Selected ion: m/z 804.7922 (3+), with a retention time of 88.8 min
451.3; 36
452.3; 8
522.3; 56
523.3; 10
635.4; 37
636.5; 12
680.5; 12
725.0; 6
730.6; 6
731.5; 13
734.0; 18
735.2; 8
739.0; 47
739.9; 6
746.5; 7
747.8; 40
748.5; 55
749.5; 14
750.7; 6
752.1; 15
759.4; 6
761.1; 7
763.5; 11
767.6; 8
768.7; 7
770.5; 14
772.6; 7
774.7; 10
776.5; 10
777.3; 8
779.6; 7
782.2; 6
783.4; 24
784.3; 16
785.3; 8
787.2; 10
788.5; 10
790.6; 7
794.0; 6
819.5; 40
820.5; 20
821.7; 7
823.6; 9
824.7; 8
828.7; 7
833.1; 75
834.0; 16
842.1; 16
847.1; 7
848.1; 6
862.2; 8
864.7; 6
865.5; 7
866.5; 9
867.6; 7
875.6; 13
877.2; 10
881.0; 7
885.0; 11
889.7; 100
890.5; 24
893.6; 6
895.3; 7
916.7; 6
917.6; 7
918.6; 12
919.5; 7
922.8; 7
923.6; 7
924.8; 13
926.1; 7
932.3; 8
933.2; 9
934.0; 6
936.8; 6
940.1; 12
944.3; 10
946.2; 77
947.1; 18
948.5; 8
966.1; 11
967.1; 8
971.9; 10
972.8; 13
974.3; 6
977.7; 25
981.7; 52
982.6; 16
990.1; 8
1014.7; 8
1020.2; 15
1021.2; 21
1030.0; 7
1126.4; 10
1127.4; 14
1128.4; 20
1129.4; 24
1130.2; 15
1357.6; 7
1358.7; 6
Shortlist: {"[TMTpro]-YVIWSADMSHVALLAK[TMTpro]": "99%"}
Modified residues: a TMTpro tag on the N-terminus and a TMTpro tag on K16
Molecular formula: C100[13C]14H180N22[15N]4O28S
Monoisotopic mass: 2411.3532 Da
Precursor error: +0.6 ppm
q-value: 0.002
From protein: Coatomer subunit alpha (COPA, P53621)
Protein's organism: Homo sapiens
Stretches of unproven order: Y1-I3, S5-S9
Peak annotations:
ion	m/z
y1	451.3
y1 13C	452.3
y2	522.3
y2 13C	523.3
y3	635.4
y3 13C	636.5
b3	680.5
y4-NH3	731.5
b10-H2O^2+	739.0
b10^2+	747.8
y4	748.5
y4 13C	749.5
b11-H2O^2+	788.5
y5	819.5
y5 13C	820.5
b12^2+	833.1
b4	866.5
b13^2+	889.7
y6	918.6
y6 13C	919.5
b14^2+	946.2
b15^2+	981.7
b9	1357.6
b9 13C	1358.7

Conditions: The biological source of the sample is Homo sapiens. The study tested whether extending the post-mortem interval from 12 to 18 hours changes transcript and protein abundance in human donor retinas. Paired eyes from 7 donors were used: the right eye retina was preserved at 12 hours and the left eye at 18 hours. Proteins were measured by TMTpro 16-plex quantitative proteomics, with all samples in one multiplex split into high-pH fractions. The sample: material: retina (macular punch inferior to fovea); mixed in multiplex: post-mortem interval 12 h and 18 h, 7 donors; fraction: high pH fraction 35% acetonitrile. Peptides were produced with trypsin as the protease. MS/MS on Orbitrap Eclipse, fragmentation by CID. MS2 resolution: low (0.5 m/z tolerance).